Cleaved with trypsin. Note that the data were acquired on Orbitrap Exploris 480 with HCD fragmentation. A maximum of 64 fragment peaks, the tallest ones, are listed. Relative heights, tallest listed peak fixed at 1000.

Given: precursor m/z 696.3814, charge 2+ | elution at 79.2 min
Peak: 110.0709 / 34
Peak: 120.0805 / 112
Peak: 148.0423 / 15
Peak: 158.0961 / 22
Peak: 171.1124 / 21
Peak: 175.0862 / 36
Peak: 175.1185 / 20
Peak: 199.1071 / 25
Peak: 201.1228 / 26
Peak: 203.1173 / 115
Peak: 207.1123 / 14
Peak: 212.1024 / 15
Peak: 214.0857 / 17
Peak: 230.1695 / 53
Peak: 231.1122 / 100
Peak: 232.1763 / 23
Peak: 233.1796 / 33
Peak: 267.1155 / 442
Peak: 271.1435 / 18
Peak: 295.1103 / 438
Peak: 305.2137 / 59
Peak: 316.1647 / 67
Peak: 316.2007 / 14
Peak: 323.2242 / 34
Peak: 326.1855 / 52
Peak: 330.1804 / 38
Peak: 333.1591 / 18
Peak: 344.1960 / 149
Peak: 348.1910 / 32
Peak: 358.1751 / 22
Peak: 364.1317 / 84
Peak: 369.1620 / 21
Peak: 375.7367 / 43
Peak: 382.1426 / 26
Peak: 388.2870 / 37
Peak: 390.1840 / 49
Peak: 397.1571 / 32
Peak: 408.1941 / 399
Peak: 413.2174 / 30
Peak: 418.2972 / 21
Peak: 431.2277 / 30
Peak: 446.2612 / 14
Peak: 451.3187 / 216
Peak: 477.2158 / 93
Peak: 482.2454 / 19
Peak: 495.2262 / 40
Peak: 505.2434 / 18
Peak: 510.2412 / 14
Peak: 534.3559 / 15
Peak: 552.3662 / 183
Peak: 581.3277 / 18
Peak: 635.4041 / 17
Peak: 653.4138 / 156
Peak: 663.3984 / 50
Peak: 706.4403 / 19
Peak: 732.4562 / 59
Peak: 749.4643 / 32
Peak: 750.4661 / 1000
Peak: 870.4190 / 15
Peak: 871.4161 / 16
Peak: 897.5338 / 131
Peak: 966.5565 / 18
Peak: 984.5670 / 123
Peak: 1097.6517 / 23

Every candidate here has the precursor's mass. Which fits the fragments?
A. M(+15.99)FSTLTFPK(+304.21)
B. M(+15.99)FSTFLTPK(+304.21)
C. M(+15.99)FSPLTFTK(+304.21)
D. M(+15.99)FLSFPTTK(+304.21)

D = M(+15.99)FLSFPTTK(+304.21). Matching the b and y ions to the spectrum gives 4 for A, 4 for B, 5 for C and 11 for D.

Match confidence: 99%
Peak labels:
- 451.3187: y1+
- 552.3662: y2+
- 653.4138: y3+
- 750.4661: y4+
- 375.7367: y4++
- 897.5338: y5+
- 984.5670: y6+
- 1097.6517: y7+
- 295.1103: b2+
- 408.1941: b3+
- 495.2262: b4+
- 534.3559: y2-H2O+
- 635.4041: y3-H2O+
- 732.4562: y4-H2O+
- 966.5565: y6-H2O+
- 231.1122: b2-CH4SO+
- 344.1960: b3-CH4SO+
- 390.1840: b3-H2O+
- 431.2277: b4-CH4SO+
- 477.2158: b4-H2O+
- 267.1155: a2+
- 171.1124: internal PT-CO
- 199.1071: internal PT
- 201.1228: internal LS
- 330.1804: internal FLS-H2O
- 348.1910: internal FLS
- 120.0805: imm F
- 305.2137: whole tag